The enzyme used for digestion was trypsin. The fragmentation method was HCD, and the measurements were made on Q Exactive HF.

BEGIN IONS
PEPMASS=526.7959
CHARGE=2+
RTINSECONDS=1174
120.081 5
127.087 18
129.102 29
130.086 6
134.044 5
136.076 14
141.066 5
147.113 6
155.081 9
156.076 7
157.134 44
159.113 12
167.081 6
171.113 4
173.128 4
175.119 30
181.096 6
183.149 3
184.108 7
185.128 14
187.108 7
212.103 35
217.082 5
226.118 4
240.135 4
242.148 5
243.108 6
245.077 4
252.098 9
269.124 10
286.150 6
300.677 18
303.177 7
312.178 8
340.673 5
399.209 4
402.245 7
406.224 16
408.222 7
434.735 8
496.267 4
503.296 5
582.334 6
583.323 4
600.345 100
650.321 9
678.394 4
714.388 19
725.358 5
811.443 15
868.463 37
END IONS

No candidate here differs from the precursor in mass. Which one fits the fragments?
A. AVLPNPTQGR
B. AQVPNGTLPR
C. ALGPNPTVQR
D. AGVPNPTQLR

Choice C, ALGPNPTVQR.

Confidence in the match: 0.99
Explained peaks: 127.09 (internal GP-CO) | 155.08 (internal GP) | 157.13 (a_2) | 171.11 (internal LG) | 175.12 (y_1) | 184.11 (internal PN-CO) | 185.13 (b_2) | 212.10 (internal PN) | 242.15 (b_3) | 269.12 (internal GPN) | 286.15 (y_2-NH3) | 300.68 (y_5^2) | 303.18 (y_2) | 402.25 (y_3) | 406.22 (y_7^2) | 434.74 (y_8^2) | 503.30 (y_4) | 582.33 (y_5-H2O) | 583.32 (y_5-NH3) | 600.35 (y_5) | 714.39 (y_6) | 811.44 (y_7) | 868.46 (y_8)